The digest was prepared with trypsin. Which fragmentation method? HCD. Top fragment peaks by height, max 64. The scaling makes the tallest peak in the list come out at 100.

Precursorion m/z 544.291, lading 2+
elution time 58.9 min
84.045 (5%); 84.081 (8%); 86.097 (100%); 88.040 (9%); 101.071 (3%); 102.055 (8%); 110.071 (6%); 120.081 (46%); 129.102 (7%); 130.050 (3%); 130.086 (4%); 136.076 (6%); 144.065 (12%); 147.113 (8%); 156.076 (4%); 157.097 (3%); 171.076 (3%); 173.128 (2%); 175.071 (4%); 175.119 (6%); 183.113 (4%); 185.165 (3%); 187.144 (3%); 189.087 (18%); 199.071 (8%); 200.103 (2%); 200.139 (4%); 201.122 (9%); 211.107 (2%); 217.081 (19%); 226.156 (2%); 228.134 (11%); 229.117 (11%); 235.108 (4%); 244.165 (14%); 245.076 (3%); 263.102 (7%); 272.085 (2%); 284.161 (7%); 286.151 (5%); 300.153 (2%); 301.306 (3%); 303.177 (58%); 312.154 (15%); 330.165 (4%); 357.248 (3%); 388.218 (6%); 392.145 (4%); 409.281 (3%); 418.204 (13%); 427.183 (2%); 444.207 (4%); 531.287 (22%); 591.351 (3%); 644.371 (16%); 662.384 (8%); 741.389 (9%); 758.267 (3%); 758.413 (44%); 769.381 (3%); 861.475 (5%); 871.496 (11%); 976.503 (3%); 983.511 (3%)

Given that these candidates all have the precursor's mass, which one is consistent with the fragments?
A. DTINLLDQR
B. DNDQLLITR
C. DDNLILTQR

DTINLLDQR, option A. Matched ions (b and y): 10 for A, 1 for B and 2 for C.

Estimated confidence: almost certain
Peak labels: 175.119 [y1] | 303.177 [y2] | 418.204 [y3] | 531.287 [y4] | 644.371 [y5] | 758.413 [y6] | 871.496 [y7] | 217.081 [b2] | 330.165 [b3] | 444.207 [b4] | 286.151 [y2-NH3] | 741.389 [y6-NH3] | 199.071 [b2-H2O] | 312.154 [b3-H2O] | 427.183 [b4-NH3] | 88.040 [a1] | 189.087 [a2] | 200.139 [int. IN-CO] | 201.122 [int. LD-CO] | 228.134 [int. IN] | 229.117 [int. LD] | 84.045 [Q-NH3 immonium] | 86.097 [L/I immonium] | 101.071 [Q immonium]